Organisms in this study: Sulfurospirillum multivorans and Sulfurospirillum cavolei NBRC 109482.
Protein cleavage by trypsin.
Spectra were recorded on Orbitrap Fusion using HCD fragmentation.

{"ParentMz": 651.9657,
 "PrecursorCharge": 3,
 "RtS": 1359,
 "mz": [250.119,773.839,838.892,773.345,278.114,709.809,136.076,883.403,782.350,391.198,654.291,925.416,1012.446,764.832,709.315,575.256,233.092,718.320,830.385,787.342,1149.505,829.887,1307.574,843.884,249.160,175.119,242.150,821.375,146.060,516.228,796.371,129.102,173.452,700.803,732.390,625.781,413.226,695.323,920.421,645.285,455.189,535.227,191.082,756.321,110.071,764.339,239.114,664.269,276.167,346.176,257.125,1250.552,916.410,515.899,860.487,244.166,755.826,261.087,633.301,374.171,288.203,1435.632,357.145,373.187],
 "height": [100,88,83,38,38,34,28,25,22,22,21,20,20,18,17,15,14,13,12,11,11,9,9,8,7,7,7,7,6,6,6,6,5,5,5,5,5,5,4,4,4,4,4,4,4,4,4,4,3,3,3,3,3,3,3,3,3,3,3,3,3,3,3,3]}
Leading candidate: NYIQQGTHESTH[+15.9949]EHTR
Conf.: moderate, 70%
Precursor neutral mass: 1952.875 Da
Ion assignments:
175.119  y1
276.167  y2
413.226  y3
695.323  y5
796.371  y6
883.403  y7
1012.446  y8
1149.505  y9
575.256  y9^2+
1250.552  y10
625.781  y10^2+
1307.574  y11
654.291  y11^2+
1435.632  y12
718.320  y12^2+
782.350  y13^2+
838.892  y14^2+
920.421  y15^2+
278.114  b2
391.198  b3
645.285  y11-H2O^2+
709.315  y12-H2O^2+
709.809  y12-NH3^2+
773.345  y13-H2O^2+
773.839  y13-NH3^2+
829.887  y14-H2O^2+
830.385  y14-NH3^2+
261.087  b2-NH3
373.187  b3-H2O
374.171  b3-NH3
925.416  b8-NH3
250.119  a2
239.114  int. TH
242.150  int. IQ
257.125  int. QQ
455.189  int. THES
110.071  immonium H
136.076  immonium Y